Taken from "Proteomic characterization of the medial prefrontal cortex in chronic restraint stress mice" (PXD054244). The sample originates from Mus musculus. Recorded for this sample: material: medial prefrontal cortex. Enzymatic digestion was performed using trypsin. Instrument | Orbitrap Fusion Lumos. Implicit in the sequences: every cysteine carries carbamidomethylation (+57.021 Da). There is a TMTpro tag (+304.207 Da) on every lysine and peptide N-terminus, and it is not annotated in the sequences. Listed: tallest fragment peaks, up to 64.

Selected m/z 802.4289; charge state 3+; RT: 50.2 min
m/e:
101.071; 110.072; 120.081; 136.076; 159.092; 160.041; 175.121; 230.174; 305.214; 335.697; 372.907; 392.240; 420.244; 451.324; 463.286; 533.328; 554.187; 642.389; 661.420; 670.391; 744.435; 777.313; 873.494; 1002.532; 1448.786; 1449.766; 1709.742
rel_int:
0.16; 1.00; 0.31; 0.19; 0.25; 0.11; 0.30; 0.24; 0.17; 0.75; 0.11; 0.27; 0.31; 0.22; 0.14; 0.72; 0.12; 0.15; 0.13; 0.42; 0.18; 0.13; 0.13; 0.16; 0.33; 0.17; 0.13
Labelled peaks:
110.07 → imm(H)
120.08 → imm(F)
175.12 → y1
305.21 → cleaved tag
335.70 → b3 2+
392.24 → b4 2+
420.24 → b1
533.33 → b2
642.39 → a3
670.39 → b3
744.44 → y8
873.49 → y9
1002.53 → y10
Top candidate: DLHIISTGFDEESAILGAGR (prob. 90%)
Chemical formula: C99[13C]7H170N26[15N]2O35
Calculated monoisotopic mass: 2404.2559 Da
Share of listed intensity explained: 67%
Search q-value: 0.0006
Protein match: E3 ubiquitin-protein ligase MYCBP2 (Mycbp2, Q7TPH6)
Residues: 519-538
Measured neutral mass: 2404.265 Da
Order not shown by the fragments: I5-D10, S13-G19